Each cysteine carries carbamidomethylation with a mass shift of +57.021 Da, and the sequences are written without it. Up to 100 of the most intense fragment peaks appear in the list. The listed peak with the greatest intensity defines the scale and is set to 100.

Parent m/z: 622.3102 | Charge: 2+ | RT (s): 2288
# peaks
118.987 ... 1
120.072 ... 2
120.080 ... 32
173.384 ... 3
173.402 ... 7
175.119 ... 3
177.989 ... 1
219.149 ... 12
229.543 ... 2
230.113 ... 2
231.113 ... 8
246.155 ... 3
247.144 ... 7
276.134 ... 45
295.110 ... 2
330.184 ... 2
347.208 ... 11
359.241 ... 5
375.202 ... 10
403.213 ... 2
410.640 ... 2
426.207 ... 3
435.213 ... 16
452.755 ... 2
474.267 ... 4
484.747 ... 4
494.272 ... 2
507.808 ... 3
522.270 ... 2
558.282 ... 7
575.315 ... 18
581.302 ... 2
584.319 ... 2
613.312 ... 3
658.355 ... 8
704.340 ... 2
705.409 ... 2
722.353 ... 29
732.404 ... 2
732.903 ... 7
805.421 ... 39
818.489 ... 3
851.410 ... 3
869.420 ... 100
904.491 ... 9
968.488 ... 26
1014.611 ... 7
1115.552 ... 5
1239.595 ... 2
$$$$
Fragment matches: 175.12 (y1+), 246.16 (y2+), 359.24 (y3+), 474.27 (y4+), 575.32 (y5+), 722.35 (y6+), 869.42 (y7+), 435.21 (y7++), 968.49 (y8+), 484.75 (y8++), 1115.55 (y9+), 558.28 (y9++), 276.13 (b3+), 375.20 (b4+), 522.27 (b5+), 658.36 (y6-CH4SO+), 704.34 (y6-H2O+), 805.42 (y7-CH4SO+), 851.41 (y7-H2O+), 403.21 (y7-CH4SO++), 426.21 (y7-H2O++), 904.49 (y8-CH4SO+), 347.21 (a4+), 494.27 (a5+), 219.15 (int(FV-CO)), 247.14 (int(FV)), 295.11 (int(FM[Oxidation])), 120.08 (F immonium)
Match: GAFVFM[Oxidation]TDLAR
Confidence: 99%
Modified residues: oxidation on M6; Monoisotopic mass: 1242.6067 Da; Precursor mass error: -0.7 ppm; Cleavages seen: 9 of 10; Source protein: Hypoxanthine phosphoribosyltransferase (hpt, A0A0D8FUN1); Residues: 48-58; Taxon: Ferrimicrobium acidiphilum; Precursor neutral mass: 1242.606 Da; Residues the ladder does not order: G1-A2

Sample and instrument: Species: Ferrimicrobium acidiphilum DSM 19497. Conditions of this sample: run type: fraction series; strain: DSM 19497; material: cells; fraction: basic reverse phase fraction 02. Peptides were generated by digestion with trypsin. The peptide ions were fragmented by HCD; the mass spectrometer was Orbitrap Fusion.